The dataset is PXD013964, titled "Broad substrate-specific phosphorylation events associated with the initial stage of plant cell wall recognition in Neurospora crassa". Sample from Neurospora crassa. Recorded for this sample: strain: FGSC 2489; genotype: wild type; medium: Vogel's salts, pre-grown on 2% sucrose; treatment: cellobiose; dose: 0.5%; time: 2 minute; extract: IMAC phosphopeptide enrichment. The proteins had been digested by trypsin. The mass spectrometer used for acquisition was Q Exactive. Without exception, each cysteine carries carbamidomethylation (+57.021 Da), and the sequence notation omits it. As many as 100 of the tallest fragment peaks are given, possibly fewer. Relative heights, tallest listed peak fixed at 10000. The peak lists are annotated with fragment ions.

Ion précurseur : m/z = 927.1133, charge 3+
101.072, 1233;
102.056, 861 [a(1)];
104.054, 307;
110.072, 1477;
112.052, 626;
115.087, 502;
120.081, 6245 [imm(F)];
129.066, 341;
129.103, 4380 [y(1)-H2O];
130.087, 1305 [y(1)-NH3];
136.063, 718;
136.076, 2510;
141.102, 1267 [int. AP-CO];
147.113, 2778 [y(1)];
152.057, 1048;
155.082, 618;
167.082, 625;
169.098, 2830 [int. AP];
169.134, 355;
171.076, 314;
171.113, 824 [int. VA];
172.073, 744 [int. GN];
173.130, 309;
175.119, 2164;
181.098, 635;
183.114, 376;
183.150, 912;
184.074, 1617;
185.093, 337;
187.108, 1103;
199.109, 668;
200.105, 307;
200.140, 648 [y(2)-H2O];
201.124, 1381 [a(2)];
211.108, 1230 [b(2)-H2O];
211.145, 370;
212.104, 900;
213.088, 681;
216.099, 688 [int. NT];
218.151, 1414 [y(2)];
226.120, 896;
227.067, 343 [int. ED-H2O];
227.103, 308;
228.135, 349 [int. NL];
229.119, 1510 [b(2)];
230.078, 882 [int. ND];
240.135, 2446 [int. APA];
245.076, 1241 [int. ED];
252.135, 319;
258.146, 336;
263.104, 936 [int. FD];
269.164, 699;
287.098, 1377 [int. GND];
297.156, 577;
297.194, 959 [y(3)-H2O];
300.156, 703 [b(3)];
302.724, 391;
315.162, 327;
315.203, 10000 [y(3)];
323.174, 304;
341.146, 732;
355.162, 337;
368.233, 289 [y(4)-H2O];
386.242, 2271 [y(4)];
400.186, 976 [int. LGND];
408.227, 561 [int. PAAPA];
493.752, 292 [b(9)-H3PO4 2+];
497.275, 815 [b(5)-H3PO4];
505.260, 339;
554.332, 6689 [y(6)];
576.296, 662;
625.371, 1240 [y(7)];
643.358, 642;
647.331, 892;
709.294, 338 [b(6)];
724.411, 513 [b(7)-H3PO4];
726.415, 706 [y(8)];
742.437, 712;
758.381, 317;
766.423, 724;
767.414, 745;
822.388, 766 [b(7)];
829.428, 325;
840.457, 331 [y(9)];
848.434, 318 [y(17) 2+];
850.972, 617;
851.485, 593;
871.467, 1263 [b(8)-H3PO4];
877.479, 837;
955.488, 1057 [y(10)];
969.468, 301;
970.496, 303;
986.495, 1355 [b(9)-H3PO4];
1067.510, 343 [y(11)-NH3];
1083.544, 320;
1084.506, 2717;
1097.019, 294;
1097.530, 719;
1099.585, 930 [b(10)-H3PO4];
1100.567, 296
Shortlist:
1. [Acetyl]-SVAS[Phospho]KNLFDLLGNDVEDNTAPAAPAK (confidence 98%)
Error: +2.4 ppm
Intensity explained: 64%
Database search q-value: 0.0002
Protein match: Hyaluronan/mRNA-binding protein domain-containing protein (NCU00225, Q7RZY6)
Location: 2-27
Organism: Neurospora crassa
Neutral mass: 2778.318 Da
Order not fixed by the main ion series: S1-V2, S4-N6, F8-D9, L10-E16, P21-A22